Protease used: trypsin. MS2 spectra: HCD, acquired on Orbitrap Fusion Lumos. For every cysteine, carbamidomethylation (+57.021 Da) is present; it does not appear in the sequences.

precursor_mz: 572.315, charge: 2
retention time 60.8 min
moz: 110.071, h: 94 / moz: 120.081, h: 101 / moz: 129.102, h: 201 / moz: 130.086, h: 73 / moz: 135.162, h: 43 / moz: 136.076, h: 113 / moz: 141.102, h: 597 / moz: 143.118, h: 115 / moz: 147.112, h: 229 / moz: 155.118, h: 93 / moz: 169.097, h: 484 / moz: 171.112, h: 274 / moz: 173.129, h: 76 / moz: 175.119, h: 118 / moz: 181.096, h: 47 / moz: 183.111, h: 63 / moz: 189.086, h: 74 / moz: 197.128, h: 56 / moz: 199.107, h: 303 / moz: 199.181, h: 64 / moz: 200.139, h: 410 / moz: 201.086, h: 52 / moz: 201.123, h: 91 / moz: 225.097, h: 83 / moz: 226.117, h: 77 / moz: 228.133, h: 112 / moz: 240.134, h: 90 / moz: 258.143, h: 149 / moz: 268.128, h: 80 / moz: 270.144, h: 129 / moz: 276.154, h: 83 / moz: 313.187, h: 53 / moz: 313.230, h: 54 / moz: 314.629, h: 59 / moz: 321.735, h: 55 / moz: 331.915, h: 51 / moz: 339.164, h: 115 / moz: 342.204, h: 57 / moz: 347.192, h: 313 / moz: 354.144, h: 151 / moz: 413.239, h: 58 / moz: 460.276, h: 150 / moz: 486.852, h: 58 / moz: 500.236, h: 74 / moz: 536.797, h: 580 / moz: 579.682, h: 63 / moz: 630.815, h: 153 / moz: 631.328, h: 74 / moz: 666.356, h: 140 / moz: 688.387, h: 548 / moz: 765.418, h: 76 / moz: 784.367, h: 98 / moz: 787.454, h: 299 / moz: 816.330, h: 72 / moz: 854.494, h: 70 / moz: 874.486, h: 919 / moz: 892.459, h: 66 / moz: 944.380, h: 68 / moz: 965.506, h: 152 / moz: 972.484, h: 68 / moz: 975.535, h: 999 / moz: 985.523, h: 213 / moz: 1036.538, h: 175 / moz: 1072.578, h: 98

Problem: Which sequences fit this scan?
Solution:
* APTSVDLLAEK - 99%

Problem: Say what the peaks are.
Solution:
| m/z | ion |
|---|---|
| 147.11 | y1 |
| 276.15 | y2 |
| 347.19 | y3 |
| 460.28 | y4 |
| 688.39 | y6 |
| 787.45 | y7 |
| 874.49 | y8 |
| 975.54 | y9 |
| 1072.58 | y10 |
| 536.80 | y10(2+) |
| 169.10 | b2 |
| 270.14 | b3 |
| 129.10 | y1-H2O |
| 130.09 | y1-NH3 |
| 258.14 | y2-H2O |
| 339.16 | b4-H2O |
| 141.10 | a2 |
| 171.11 | PT-CO internal |
| 181.10 | PT-H2O internal |
| 189.09 | TS internal |
| 199.11 | PT internal |
| 201.09 | AE internal |
| 342.20 | DLL internal |
| 413.24 | DLLA internal |
| 500.24 | PTSVD internal |

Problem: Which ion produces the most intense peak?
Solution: The ion observed at m/z 975.535 is y9. It represents the last 9 residues (TSVDLLAEK), charge 1+.

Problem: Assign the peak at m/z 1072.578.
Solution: m/z 1072.578 is identified as y10, representing the last 10 residues (PTSVDLLAEK), charge 1+.

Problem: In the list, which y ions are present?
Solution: y1, y2, y3, y4, y6, y7, y8, y9 and y10.

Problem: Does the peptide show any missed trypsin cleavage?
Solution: Count: 0.